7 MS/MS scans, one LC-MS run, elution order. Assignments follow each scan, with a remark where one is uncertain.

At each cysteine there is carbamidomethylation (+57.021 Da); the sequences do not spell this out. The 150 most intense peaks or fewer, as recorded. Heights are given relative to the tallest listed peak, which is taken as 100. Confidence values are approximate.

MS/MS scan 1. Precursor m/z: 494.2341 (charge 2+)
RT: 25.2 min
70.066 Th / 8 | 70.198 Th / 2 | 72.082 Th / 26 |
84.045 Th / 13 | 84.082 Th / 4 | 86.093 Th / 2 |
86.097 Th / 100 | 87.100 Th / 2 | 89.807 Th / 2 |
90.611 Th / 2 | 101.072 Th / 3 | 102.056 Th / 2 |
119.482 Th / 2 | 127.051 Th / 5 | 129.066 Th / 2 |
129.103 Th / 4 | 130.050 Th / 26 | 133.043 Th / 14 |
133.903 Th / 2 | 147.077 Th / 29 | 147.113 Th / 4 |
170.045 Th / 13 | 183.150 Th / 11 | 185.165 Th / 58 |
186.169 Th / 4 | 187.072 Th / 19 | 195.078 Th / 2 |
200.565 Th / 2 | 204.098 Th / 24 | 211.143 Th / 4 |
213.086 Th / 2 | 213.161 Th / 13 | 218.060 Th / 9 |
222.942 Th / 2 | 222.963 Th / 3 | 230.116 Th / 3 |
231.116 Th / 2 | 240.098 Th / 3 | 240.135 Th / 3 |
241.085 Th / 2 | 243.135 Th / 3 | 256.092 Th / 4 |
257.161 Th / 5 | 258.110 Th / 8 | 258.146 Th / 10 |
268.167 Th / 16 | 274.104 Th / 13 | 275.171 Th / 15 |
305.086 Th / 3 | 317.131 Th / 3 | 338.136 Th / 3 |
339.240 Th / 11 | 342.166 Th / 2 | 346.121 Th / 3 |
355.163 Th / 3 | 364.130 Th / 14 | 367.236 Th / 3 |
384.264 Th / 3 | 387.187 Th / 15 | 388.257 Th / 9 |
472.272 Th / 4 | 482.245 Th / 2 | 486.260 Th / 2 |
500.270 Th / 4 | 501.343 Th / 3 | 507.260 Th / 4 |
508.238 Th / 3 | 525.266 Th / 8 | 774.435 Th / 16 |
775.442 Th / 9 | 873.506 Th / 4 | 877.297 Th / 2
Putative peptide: QEPLGVCGQ [0.99]
Modified residues: only the fixed ones; Precursor mass error: +4.6 ppm; Bonds covered: 6 of 8; Measured neutral mass: 986.454 Da; Stretches of unproven order: Q1-E2, L4-G5
Assigned peaks: immonium L/I (86.097), y1 (147.077), y1-NH3 (130.050), immonium V (72.082), y2 (204.098), y2-NH3 (187.072), int(PLG) (268.167), y3 (364.130), immonium C(cam) (133.043), immonium E-H2O (84.045), int(PL-CO) (183.150), int(CG) (218.060), b5 (525.266), immonium P (70.066), b2 (258.110), b5-H2O (507.260), int(PL) (211.143), int(PLGV) (367.236), a1 (101.072), b3-NH3 (338.136), y3-H2O (346.121), b2-H2O (240.098), b5-NH3 (508.238), b3 (355.163), int(GVC) (317.131), a2 (230.116), b2-NH3 (241.085), immonium E (102.056), immonium L/I 13C (87.100), y1-H2O (129.066)

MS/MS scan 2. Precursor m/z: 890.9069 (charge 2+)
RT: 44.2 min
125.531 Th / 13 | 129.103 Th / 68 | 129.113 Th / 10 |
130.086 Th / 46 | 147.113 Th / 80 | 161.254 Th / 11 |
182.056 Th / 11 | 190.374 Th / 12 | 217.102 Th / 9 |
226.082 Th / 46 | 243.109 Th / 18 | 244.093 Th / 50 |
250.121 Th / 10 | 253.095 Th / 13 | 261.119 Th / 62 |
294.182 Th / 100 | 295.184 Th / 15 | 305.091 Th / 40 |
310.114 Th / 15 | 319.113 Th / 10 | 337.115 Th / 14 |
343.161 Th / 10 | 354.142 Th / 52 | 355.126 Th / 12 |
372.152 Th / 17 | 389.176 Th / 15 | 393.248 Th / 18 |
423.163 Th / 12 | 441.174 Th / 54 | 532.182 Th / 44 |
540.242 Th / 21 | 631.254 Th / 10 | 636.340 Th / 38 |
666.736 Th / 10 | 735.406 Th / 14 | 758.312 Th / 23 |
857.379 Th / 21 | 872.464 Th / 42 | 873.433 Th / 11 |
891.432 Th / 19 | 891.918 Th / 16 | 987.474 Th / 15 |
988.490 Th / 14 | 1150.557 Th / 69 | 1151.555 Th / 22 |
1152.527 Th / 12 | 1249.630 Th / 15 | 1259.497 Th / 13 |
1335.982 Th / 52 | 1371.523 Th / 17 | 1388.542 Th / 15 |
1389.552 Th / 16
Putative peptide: (fo)-TNQCVYDHVNEVFK [0.85]
Modified residues: formylation on the N-terminus; Precursor mass error: +6.0 ppm; Bonds covered: 11 of 13; Measured neutral mass: 1779.799 Da; Stretches of unproven order: T1-N2, Y6-D7
Assigned peaks: y2 (294.182), y1 (147.113), y9 (1150.557), y1-H2O (129.103), b3-H2O (354.142), b2 (244.093), b2-H2O (226.082), y1-NH3 (130.086), b4 (532.182), y7 (872.464), y5 (636.340), y9 13C (1151.555), y3 (393.248), int(NQ) (243.109), b11-NH3 (1371.523), b3 (372.152), b11 13C (1389.552), b11 (1388.542), y10 (1249.630), y2 13C (295.184), y6 (735.406), int(DH) (253.095), b10 (1259.497), b3-NH3 (355.126), b5 (631.254), int(VNE) (343.161)

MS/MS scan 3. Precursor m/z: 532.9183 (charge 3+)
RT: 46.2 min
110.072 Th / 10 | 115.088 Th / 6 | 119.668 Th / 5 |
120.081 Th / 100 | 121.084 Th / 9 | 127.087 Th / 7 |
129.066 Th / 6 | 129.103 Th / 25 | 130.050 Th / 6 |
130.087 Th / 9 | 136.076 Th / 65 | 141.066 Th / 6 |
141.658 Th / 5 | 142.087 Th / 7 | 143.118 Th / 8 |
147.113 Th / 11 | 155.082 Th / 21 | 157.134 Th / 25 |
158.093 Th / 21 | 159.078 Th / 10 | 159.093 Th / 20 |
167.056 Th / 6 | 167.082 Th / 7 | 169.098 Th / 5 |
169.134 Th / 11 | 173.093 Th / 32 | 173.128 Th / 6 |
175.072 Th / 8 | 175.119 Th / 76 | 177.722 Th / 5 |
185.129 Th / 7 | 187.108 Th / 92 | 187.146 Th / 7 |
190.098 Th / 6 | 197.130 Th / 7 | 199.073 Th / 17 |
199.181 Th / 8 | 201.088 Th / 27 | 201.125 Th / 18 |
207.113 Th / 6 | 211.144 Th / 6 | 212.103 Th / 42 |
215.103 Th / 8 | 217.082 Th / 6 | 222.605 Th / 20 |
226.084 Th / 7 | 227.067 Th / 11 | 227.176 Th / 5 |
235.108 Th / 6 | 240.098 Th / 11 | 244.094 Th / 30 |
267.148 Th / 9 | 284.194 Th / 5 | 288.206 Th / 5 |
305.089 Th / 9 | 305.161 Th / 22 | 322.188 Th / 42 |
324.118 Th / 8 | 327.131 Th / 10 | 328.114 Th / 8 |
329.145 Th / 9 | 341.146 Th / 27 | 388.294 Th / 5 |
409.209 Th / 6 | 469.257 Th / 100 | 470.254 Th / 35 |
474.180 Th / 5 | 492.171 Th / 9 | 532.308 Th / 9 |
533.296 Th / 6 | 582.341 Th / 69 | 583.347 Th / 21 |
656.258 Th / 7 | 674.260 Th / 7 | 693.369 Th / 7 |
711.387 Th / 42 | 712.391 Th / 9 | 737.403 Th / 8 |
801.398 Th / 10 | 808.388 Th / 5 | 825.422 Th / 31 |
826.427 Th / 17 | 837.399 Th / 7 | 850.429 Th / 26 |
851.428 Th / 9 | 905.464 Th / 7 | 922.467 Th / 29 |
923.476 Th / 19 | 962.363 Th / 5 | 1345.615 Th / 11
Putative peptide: AEQDTEPNELFFR as its M+1 isotope [0.99]
Modified residues: none; Bonds covered: 9 of 12; Measured neutral mass: 1595.733 Da (M+1 peak); Stretches of unproven order: A1-E2, D4-E6
Assigned peaks: y3 (469.257), immonium F (120.081), y1 (175.119), y4 (582.341), y2 (322.188), int(PN) (212.103), y5 (711.387), a2 (173.093), y6 (825.422), int(QD) (244.094), int(EPN) (341.146), b2 (201.088), y2-NH3 (305.161), y4 13C (583.347), y1-NH3 (158.093), y6 13C (826.427), int(DT-H2O) (199.073), b3 (329.145), y5 13C (712.391), immonium F 13C (121.084), b6-H2O (656.258), y5-H2O (693.369), b6 (674.260), int(DT) (217.082)

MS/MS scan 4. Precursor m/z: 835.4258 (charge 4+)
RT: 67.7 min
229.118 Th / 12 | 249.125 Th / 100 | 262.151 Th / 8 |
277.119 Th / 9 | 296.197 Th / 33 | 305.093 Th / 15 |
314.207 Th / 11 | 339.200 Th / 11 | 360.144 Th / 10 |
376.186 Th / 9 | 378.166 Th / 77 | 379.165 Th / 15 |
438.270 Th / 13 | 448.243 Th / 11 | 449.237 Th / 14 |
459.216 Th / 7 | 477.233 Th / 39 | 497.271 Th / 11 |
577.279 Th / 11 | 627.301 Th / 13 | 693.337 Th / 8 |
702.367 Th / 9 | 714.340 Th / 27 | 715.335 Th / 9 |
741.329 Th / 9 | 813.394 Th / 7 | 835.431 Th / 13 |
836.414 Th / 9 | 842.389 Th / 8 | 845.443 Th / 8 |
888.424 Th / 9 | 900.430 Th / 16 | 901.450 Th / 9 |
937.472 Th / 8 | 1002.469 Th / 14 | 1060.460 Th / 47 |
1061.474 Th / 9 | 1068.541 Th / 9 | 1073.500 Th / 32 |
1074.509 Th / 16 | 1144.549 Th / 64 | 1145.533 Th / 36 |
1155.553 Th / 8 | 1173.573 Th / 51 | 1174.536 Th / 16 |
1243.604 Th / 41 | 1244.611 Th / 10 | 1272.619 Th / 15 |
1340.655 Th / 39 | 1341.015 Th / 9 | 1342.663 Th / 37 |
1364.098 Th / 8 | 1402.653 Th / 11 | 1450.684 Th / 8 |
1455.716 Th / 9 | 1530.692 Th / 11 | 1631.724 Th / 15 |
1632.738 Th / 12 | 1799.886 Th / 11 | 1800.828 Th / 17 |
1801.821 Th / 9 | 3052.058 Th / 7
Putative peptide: LSIVGVESGAQPLTN(deam)ADETIVVAANGEIYNHR [0.50]; alternatively LSIVGVESGAQPLTNADETIVVAANGEIYNHR as its M+1 isotope [0.20]; alternatively LSIVGVESGAQ(deam)PLTNADETIVVAANGEIYNHR [0.15]
Measured neutral mass: 3337.674 Da
Assigned peaks, assuming the first: y10 (1144.549), y11 (1243.604), y12 (1342.663), b3-H2O (296.197), y9 (1073.500), y9 13C (1074.509), y8 (1002.469), b3 (314.207), int(QPL) (339.200), y11 13C (1244.611), y7 (888.424), y5 (702.367), y6-H2O (813.394)

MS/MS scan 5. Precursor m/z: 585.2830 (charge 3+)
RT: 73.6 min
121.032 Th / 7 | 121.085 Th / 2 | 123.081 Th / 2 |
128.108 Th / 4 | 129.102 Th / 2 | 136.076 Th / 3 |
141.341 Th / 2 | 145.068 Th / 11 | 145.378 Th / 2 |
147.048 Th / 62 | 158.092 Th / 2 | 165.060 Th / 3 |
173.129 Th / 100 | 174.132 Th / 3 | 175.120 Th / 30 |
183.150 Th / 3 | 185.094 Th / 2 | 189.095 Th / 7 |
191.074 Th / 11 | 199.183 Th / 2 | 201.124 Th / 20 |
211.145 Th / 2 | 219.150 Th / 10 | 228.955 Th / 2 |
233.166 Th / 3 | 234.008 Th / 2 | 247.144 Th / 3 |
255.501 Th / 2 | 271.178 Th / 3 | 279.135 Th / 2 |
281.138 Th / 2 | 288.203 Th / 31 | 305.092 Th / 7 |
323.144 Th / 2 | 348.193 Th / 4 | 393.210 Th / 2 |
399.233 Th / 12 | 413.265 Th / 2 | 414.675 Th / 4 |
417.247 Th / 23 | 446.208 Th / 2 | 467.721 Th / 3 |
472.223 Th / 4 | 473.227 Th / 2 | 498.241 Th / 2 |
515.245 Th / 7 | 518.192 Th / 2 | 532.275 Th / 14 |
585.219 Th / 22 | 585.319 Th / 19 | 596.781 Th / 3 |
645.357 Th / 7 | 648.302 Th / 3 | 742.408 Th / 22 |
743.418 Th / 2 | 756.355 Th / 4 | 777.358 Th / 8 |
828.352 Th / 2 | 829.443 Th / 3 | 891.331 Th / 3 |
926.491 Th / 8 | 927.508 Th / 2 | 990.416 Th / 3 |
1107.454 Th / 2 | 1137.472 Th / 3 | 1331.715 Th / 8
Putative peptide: SLFVDLDPSPIDEIR with a calcium ion in place of two protons (+37.947 Da); the site is not settled [0.90]
Measured neutral mass: 1752.827 Da
Assigned peaks: a2 (173.129), y2 (288.203), y1 (175.120), y3 (417.247), y6 (742.408), b2 (201.124), y4 (532.275), y3-H2O (399.233), int(FV-CO) (219.150), y13(2+) (777.358), y8 (926.491), y5 (645.357), y4-NH3 (515.245), b3 (348.193), int(PI-CO) (183.150), a2 13C (174.132), int(FV) (247.144), y10(2+) (596.781), y2-NH3 (271.178), y7 (829.443), b7 (828.352), y1-NH3 (158.092), int(PI) (211.145), int(PS) (185.094)

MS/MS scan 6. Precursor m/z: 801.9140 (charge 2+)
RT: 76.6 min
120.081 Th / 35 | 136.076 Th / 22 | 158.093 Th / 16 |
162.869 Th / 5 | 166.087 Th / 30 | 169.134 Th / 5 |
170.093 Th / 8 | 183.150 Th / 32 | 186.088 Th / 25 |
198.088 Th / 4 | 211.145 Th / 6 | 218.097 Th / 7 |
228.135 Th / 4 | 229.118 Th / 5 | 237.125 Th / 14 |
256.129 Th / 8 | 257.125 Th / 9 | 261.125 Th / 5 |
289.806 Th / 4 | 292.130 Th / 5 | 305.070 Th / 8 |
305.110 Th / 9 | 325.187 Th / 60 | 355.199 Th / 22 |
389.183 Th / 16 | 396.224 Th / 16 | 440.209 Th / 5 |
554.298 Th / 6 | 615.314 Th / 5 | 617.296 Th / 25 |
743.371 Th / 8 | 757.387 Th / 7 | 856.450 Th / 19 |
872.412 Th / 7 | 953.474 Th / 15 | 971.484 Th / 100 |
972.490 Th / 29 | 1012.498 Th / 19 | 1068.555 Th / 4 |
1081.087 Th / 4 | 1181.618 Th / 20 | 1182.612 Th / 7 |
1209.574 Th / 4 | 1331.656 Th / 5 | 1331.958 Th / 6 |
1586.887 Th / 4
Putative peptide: VPGTPYQLDPINAAF [0.99]
Modified residues: none; Precursor mass error: +2.8 ppm; Bonds covered: 9 of 14; Measured neutral mass: 1601.813 Da; Stretches of unproven order: V1-T4, P5-Y6, N12-A13
Assigned peaks: b9 (971.484), int(PIN) (325.187), immonium F (120.081), int(PI-CO) (183.150), y1 (166.087), b9 13C (972.490), int(PYQLD) (617.296), int(NA) (186.088), immonium Y (136.076), b4 (355.199), b11 (1181.618), b8 (856.450), int(PYQ) (389.183), int(PINA) (396.224), int(NA-CO) (158.093), b9-H2O (953.474), y2 (237.125), int(NAA) (257.125), b7 (743.371), int(PGT) (256.129), b11 13C (1182.612), int(PI) (211.145), int(LD) (229.118), int(YQ) (292.130), y12-H2O (1331.656), a2 (169.134), int(PY) (261.125), b6 (615.314), b10 (1068.555), int(IN) (228.135)

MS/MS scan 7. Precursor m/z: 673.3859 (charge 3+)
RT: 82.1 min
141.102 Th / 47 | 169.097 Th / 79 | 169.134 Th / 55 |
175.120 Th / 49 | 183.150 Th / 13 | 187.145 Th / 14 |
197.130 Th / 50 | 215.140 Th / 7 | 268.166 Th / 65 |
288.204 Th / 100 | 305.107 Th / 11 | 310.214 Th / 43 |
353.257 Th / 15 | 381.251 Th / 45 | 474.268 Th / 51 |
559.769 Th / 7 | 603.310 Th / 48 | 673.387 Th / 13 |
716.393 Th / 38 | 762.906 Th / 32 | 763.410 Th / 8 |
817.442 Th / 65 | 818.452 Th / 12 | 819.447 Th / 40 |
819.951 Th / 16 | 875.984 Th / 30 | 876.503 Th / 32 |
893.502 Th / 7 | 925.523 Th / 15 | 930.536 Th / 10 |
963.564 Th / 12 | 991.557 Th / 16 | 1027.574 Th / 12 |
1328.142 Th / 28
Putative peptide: no reliable match
Measured neutral mass: 2017.136 Da

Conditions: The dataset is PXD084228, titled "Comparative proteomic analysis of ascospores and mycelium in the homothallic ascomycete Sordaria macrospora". Sample source (organism): Sordaria macrospora. Experimental condition: genotype: wild type; medium: SWG medium. The enzyme used for digestion was trypsin. For these measurements the instrument was Q Exactive HF and fragmentation was done by HCD.